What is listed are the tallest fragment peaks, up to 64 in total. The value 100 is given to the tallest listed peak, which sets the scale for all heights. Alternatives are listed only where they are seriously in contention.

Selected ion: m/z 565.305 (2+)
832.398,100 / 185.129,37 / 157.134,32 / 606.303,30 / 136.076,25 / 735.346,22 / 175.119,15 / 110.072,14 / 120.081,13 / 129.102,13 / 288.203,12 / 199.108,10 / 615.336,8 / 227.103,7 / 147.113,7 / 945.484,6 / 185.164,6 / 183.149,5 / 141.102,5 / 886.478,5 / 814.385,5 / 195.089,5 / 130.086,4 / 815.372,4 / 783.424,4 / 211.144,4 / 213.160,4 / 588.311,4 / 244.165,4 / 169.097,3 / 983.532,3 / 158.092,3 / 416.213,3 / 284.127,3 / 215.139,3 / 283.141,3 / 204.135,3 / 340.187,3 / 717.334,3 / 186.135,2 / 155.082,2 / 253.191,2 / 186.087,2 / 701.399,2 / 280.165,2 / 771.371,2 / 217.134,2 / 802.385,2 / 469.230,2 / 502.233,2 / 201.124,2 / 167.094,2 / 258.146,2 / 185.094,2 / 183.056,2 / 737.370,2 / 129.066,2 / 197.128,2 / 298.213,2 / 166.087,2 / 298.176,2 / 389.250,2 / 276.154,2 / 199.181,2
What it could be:
1. ALLPEGC(+57.02)TLR (confidence 99%)
Modifications: carbamidomethylation on C7
Theoretical neutral mass: 1128.5961 Da
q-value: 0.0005
Observed mass: 1128.595 Da
Order taken from the database: A1-L2, G6-C7
Annotated peaks:
- 175.119: y1+
- 288.203: y2+
- 389.250: y3+
- 606.303: y5+
- 735.346: y6+
- 832.398: y7+
- 945.484: y8+
- 185.129: b2+
- 298.213: b3+
- 158.092: y1-NH3+
- 717.334: y6-H2O+
- 814.385: y7-H2O+
- 815.372: y7-NH3+
- 157.134: a2+
- 183.149: int(LP-CO)
- 197.128: int(TL-H2O)
- 199.108: int(PE-CO)
- 211.144: int(LP)
- 215.139: int(TL)
- 227.103: int(PE)
- 284.127: int(PEG)
- 340.187: int(LPE)

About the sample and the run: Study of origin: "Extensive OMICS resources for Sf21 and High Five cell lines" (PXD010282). The study's record names Spodoptera frugiperda and Trichoplusia ni. Conditions of this sample: strain: Sf21; material: cells; extract: tryptic peptides, high pH reversed-phase prefractionated; method: MaxQuant Andromeda peak list, HCD FTMS. Cleavage enzyme: trypsin. Note that fragments of known charge are reported as if singly charged.